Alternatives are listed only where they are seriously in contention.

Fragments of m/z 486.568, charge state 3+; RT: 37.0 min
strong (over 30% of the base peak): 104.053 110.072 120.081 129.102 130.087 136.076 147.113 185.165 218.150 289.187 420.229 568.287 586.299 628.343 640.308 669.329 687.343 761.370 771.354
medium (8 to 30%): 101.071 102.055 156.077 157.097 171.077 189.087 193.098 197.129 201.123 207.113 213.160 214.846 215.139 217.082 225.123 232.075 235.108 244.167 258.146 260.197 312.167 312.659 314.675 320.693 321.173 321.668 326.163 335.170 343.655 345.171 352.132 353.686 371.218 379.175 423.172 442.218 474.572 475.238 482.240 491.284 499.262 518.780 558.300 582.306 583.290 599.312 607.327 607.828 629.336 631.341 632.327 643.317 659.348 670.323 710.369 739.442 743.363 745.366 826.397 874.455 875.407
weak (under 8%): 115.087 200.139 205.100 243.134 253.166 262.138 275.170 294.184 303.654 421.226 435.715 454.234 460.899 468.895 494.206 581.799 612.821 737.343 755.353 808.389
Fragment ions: y1 +K (147.113), y2 +A (218.150), y3 +A (289.187), y4 +M (420.229), y5 +Y (583.290), y6 +G (640.308), y7 +M (771.354), b4 (499.262), b5 +S (586.299), b6 +T (687.343), b8 +MG (875.407), y1-H2O (129.102), y1-NH3 (130.087), y2-H2O (200.139), y2-NH3 (201.123), b2-NH3 (253.166), b4-NH3 (482.240), b5-H2O (568.287), b6-H2O (669.329), b6-NH3 (670.323), b6-H2O^2 (335.170), a5 (558.300), a6 (659.348), ST-H2O internal (171.077), ST internal (189.087), MGY internal (352.132), GYMA internal (423.172), imm(M) (104.053), imm(Y) (136.076)
Matches: {"LRDNSTMGYMAAK": "almost certain, 99%"}
Formula: C60H100N18O20S2
Share of listed intensity explained: 50%
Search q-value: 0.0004
Cleavage: one end was not made by the enzyme
Order not shown by the fragments: L1-N4

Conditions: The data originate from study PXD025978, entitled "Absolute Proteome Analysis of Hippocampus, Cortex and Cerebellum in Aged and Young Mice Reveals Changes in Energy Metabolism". The sample under study is from Mus musculus. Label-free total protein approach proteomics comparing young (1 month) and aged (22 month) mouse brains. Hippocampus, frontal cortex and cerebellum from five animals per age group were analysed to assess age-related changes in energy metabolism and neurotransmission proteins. Sample conditions: strain: C57BL/10J; extract: SDS lysate, MED FASP LysC and trypsin digest. The protein sample was treated with trypsin for digestion. Measured on Q Exactive HF (HCD).